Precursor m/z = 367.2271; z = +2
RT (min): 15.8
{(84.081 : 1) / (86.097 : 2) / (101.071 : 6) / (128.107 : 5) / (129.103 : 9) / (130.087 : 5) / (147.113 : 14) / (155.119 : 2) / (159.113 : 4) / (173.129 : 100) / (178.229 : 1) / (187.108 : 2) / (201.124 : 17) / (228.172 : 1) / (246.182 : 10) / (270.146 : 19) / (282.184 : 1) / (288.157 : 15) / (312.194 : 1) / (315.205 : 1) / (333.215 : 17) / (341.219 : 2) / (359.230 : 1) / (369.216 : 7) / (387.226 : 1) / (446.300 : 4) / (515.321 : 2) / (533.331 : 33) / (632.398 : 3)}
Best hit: TVSLSVK
How sure: 99%
Mass error: +2.0 ppm
Explained intensity: 91%
Bond coverage: 6 of 6
Neutral mass: 732.440 Da
Order not shown by the fragments: none
What each peak is: 84.081 -> K-17 immonium, 86.097 -> L/I immonium, 129.103 -> y1-18, 130.087 -> y1-17, 147.113 -> y1, 159.113 -> int VS-28, 173.129 -> a2, 187.108 -> int VS, 201.124 -> b2, 228.172 -> y2-18, 246.182 -> y2, 270.146 -> b3-18, 288.157 -> b3, 315.205 -> y3-18, 333.215 -> y3, 387.226 -> int VSLS, 446.300 -> y4, 515.321 -> y5-18, 533.331 -> y5, 632.398 -> y6

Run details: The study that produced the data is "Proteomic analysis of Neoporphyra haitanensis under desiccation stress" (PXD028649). Organism of origin: Pyropia haitanensis. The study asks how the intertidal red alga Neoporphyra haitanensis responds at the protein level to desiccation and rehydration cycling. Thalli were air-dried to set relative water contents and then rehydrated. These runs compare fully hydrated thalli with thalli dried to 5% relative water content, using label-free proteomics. Sample conditions: material: thalli; treatment: desiccation to 5% relative water content. The sample was digested using trypsin. MS instrument: Orbitrap Fusion Lumos | fragmentation: HCD.